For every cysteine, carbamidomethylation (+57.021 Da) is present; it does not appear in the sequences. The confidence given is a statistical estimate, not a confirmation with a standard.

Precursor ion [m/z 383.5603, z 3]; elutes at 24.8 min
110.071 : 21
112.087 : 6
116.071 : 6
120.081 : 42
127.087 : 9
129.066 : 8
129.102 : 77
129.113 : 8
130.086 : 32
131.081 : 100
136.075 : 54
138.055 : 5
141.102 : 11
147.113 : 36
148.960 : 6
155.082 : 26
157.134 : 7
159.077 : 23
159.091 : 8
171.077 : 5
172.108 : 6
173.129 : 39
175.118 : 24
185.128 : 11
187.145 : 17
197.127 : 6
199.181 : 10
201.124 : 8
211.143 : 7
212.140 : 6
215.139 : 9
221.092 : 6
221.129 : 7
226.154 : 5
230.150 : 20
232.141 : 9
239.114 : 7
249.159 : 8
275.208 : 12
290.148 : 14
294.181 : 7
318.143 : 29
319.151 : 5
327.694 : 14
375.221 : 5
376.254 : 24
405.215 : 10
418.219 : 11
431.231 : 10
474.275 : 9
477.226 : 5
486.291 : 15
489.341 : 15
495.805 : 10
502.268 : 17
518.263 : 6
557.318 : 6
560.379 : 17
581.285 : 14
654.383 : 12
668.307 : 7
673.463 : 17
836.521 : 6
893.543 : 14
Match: SAPGYLAITKK (99%)
Elemental formula: C53H89N13O15
Monoisotopic mass: 1147.6601 Da
Precursor error: -0.9 ppm
Matched intensity: 50%
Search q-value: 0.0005
Organism: Homo sapiens
Order taken from the database: S1-A2
Annotated peaks: 129.10 [y1-H2O], 130.09 [y1-NH3], 131.08 [a2], 136.08 [Imm-Y], 147.11 [y1], 159.08 [b2], 275.21 [y2], 318.14 [int(PGY)], 376.25 [y3], 405.22 [int(GYLA)], 431.23 [int(PGYL)], 489.34 [y4], 495.81 [y9++], 502.27 [int(PGYLA)], 560.38 [y5], 673.46 [y6], 836.52 [y7], 893.54 [y8]

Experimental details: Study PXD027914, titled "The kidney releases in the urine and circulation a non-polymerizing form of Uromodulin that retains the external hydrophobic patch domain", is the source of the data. organism=Homo sapiens. Digest: trypsin. Fragmentation: HCD.